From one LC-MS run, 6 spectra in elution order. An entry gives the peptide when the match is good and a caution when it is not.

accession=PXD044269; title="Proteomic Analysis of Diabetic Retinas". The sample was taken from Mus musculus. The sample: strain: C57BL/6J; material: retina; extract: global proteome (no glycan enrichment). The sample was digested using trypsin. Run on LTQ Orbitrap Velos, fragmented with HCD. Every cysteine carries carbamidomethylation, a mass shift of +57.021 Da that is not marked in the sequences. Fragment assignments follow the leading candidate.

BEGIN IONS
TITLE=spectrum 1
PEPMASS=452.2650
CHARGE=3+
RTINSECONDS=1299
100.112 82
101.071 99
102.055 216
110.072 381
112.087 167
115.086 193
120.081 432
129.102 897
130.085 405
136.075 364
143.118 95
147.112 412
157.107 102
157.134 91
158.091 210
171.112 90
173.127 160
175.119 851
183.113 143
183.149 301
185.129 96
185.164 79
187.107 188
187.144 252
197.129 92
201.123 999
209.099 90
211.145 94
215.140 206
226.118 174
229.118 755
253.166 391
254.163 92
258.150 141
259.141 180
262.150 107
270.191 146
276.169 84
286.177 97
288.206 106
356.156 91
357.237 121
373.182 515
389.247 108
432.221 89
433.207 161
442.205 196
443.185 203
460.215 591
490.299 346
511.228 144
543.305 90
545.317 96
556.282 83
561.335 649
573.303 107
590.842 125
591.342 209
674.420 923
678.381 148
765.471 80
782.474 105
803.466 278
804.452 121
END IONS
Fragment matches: 147.112 y(1) +K, 357.237 y(6)^2, 782.474 y(7) +S[Dehydrated], 373.182 b(3) +RTD, 460.215 b(4) +S, 573.303 b(5) +L, 129.102 y(1)-18, 130.085 y(1)-17, 765.471 y(7)-17, 590.842 y(11)-18^2, 356.156 b(3)-17, 442.205 b(4)-18, 443.185 b(4)-17, 432.221 a(4), 112.087 imm(R-17)
ID: RTDSLS[Dehydrated]SLRPIK (confidence 35%); alternatively anything else (confidence 65%)
Precursor neutral mass: 1353.773 Da

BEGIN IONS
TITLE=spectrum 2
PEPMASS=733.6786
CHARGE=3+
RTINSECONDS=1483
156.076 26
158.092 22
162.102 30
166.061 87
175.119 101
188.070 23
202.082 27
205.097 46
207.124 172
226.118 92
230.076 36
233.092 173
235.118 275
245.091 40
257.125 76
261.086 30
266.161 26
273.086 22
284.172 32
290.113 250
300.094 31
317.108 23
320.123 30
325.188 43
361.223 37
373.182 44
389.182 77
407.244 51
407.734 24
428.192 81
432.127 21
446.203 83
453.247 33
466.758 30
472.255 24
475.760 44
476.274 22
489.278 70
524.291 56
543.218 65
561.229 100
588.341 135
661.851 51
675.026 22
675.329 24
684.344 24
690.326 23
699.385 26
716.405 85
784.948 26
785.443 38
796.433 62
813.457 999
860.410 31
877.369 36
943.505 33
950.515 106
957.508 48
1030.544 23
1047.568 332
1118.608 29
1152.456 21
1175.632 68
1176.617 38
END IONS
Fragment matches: 175.119 y(1) +R, 361.223 y(3) +SV, 489.278 y(4) +Q, 588.341 y(5) +V, 716.405 y(6) +Q, 813.457 y(7) +P, 950.515 y(8) +H, 475.760 y(8)^2, 1047.568 y(9) +P, 524.291 y(9)^2, 1118.608 y(10) +A, 1175.632 y(11) +G, 661.851 y(12)^2 +F, 446.203 b(4), 561.229 b(5) +D, 1152.456 b(11), 158.092 y(1)-17, 472.255 y(4)-17, 699.385 y(6)-17, 796.433 y(7)-17, 466.758 y(8)-18^2, 1030.544 y(9)-17, 300.094 b(3)-18, 428.192 b(4)-18, 543.218 b(5)-18, 290.113 a(3), 202.082 int(NS), 205.097 int(FG), 207.124 int(PH-28), 226.118 int(PQ), 230.076 int(DN), 233.092 int(D[Dehydrated]Y-28), 235.118 int(PH), 261.086 int(D[Dehydrated]Y), 317.108 int(DNS), 320.123 int(DFG), 325.188 int(PQV), 389.182 int(D[Dehydrated]YK), 453.247 int(PQVQ)
ID: GD[Dehydrated]YKDNSDFGAPHPQVQSVR (confidence 70%); alternatively GDYKD[Dehydrated]NSDFGAPHPQVQSVR (confidence 10%); alternatively anything else (confidence 20%)
The peaks do not settle the modification site.
Precursor neutral mass: 2198.014 Da

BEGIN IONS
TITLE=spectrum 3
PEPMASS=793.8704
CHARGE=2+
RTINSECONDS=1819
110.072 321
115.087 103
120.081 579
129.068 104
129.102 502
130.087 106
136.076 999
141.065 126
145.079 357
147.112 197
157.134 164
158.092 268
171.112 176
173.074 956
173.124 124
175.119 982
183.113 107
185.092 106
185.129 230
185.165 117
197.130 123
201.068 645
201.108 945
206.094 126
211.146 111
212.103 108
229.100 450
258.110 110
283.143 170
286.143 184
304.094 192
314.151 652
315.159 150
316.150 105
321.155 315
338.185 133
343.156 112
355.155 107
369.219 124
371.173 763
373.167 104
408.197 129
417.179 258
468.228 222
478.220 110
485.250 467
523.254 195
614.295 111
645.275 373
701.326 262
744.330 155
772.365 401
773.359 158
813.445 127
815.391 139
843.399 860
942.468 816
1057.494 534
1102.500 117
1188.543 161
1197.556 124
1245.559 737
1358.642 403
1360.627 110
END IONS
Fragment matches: no assignments
ID: not identified
Precursor neutral mass: 1585.726 Da

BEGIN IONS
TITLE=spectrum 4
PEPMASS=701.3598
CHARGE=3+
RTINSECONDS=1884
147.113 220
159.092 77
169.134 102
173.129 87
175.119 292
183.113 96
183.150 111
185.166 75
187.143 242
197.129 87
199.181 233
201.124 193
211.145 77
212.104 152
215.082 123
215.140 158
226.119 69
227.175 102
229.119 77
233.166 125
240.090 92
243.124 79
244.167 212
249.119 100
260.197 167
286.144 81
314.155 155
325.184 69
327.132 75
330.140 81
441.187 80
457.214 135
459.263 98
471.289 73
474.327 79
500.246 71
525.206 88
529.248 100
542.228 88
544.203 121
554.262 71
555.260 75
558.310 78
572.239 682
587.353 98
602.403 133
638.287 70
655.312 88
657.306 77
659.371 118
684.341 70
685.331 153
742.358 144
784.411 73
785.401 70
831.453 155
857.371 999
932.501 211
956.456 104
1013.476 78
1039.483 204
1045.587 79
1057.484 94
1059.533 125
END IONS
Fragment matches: 147.113 y(1) +K, 260.197 y(2) +L, 187.143 y(3)^2 +I, 474.327 y(4) +T, 831.453 y(8), 932.501 y(9) +T, 1045.587 y(10) +I, 457.214 b(4), 572.239 b(5) +D, 685.331 b(6) +I, 857.371 b(8) +GD, 956.456 b(9) +V, 1057.484 b(10) +T, 197.129 b(2)-64, 1039.483 b(10)-18, 173.129 int(VT-28), 183.113 int(VT-18), 199.181 int(IL-28), 201.124 int(VT), 215.140 int(TI), 227.175 int(IL), 229.119 int(DI)
ID: M[Oxidation]LVD[Dehydrated]DIGDVTITNDGATILK (confidence 65%); alternatively M[Oxidation]LVDD[Dehydrated]IGDVTITNDGATILK (confidence 20%); alternatively anything else (confidence 15%)
The peaks do not settle the modification site.
Precursor neutral mass: 2101.058 Da

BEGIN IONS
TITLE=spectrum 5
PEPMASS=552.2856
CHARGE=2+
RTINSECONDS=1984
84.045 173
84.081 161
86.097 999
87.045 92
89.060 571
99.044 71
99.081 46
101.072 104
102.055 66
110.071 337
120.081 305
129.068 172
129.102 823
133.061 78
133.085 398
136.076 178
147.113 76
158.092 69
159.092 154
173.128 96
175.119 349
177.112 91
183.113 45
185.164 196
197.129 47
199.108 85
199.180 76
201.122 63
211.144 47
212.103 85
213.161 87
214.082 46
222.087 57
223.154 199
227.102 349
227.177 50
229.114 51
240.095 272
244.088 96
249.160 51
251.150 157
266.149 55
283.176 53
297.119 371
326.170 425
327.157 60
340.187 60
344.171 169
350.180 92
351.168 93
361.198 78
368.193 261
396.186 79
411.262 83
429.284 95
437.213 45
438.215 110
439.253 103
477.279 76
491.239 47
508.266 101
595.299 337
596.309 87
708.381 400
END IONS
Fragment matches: 175.119 y(1) +R, 361.198 y(2) +W, 508.266 y(3) +F, 595.299 y(4) +S, 708.381 y(5) +L, 240.095 b(2) +[Glu->pyro-Glu]-EQ, 297.119 b(3) +G, 396.186 b(4) +V, 158.092 y(1)-17, 344.171 y(2)-17, 491.239 y(3)-17, 222.087 b(2)-18, 84.045 a(1), 212.103 a(2), 368.193 a(4), 86.097 imm(L/I), 101.072 imm(Q), 102.055 imm(E), 120.081 imm(F), 159.092 imm(W)
ID: [Glu->pyro-Glu]-EQGVLSFWR (confidence 75%); alternatively anything else (confidence 25%)
Precursor neutral mass: 1102.557 Da

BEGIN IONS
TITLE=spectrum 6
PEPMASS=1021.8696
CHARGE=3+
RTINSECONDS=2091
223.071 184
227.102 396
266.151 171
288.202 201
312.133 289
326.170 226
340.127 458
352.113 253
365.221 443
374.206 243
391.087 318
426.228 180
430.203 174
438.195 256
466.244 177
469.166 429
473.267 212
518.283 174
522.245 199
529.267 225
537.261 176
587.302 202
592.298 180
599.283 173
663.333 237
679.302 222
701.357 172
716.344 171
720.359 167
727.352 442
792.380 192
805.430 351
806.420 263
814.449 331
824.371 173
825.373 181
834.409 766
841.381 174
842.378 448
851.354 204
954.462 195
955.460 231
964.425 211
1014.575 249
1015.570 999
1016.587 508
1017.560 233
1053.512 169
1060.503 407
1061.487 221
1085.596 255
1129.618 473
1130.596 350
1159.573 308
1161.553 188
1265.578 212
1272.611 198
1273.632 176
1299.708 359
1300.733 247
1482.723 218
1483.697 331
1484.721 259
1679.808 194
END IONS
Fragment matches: 727.352 y(8), 841.381 y(9) +N, 954.462 y(10) +I, 1482.723 y(15), 592.298 b(5), 663.333 b(6) +A, 720.359 b(7) +G, 834.409 b(8) +N, 466.244 b(9)^2 +P, 1060.503 b(10) +E, 1159.573 b(11) +V, 824.371 y(9)-17, 522.245 b(10)-17^2, 825.373 y(9)-17 iso1, 955.460 y(10) iso1
ID: [Acetyl]-HIADLAGNPEVILPVPAFNVINGGSHAGNK (confidence 30%); alternatively anything else (confidence 70%)
Precursor neutral mass: 3062.587 Da